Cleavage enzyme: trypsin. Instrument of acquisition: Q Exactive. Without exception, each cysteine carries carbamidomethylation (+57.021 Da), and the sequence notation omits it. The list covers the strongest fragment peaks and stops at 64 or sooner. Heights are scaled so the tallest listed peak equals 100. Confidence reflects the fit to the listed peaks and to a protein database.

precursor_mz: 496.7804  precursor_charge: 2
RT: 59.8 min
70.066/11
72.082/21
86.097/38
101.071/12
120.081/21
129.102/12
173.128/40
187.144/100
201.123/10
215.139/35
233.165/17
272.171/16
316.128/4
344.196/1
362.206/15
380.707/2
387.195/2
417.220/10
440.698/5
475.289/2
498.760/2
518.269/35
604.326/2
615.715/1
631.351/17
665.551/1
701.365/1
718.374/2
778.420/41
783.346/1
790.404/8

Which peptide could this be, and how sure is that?
TIFITGANR (prob. 0.99)

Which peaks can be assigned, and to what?
187.144 a2
778.420 y7
86.097 Imm-L/I
215.139 b2
518.269 y5
120.081 Imm-F
631.351 y6
362.206 b3
417.220 y4
475.289 b4
380.707 y7-H2O^2
344.196 b3-H2O